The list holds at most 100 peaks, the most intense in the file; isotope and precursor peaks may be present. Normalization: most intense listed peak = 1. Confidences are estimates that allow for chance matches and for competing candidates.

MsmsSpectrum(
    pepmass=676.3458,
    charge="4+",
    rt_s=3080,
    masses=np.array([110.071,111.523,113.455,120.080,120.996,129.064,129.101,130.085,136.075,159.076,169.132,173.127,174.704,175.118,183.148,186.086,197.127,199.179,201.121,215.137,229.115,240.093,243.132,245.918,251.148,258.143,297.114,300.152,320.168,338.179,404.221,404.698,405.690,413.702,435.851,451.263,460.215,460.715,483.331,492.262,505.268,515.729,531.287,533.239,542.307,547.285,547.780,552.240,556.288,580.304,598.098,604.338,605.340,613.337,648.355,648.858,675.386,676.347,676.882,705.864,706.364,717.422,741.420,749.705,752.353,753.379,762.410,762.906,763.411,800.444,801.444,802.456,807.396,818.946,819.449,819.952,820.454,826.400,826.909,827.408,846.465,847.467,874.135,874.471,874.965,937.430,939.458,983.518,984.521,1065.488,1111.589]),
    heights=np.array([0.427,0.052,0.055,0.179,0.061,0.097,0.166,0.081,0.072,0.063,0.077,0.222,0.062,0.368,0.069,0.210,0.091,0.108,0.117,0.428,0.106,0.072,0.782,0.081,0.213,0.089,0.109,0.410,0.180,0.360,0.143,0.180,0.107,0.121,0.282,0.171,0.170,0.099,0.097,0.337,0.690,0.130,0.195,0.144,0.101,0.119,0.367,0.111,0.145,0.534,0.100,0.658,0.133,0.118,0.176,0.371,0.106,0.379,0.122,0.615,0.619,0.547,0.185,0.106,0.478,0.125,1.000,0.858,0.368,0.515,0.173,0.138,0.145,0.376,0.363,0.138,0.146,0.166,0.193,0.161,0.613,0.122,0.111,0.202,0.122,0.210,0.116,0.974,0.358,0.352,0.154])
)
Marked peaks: y13^2 = 762.410; y8 = 983.518; y13^2 isotope = 762.906; LE internal = 243.132; y4 = 505.268; y5 = 604.338; y12^2 isotope = 706.364; y12^2 = 705.864; y7 = 846.465; y6 = 717.422; b5 = 580.304; b7 = 752.353; LE-CO internal = 215.137; immonium H = 110.071; LEG internal = 300.152; y14^2 = 818.946; y11^2 isotope = 648.858; y1 = 175.118; y13^2 2nd isotope = 763.411; y9-NH3^2 = 547.780; y14^2 isotope = 819.449; b3 = 338.179; y8 isotope = 984.521; b10 = 1065.488; y8^2 = 492.262; a2 = 173.127; IH internal = 251.148; GQ internal = 186.086; b9 = 937.430; y15-NH3^2 = 874.471; b3-H2O = 320.168; y11^2 = 648.355; b4 = 451.263; b9-H2O^2 = 460.215; y9 = 1111.589; y14^2 3rd isotope = 820.454; y9^2 = 556.288; b10^2 = 533.239; y3 = 404.221; y14^2 2nd isotope = 819.952; y5 isotope = 605.340; y7 isotope = 847.467; y15-NH3^2 isotope = 874.965; y9-H2O^2 = 547.285; b2 = 201.121; LD internal = 229.115; b9-H2O^2 isotope = 460.715
Top candidate: SIHLEGDGQQLLDALQHELVTTQR picked at isotope +1 - 90%
Modified residues: none
Molecular formula: C115H189N35O40
Theoretical neutral mass: 2700.3831 Da
Order not fixed by the main ion series: S1-I2, G6-D7, G8-Q9, A14-L15, T22-Q23

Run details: This one is from Homo sapiens. Proteins were digested with trypsin. Frag. method: HCD.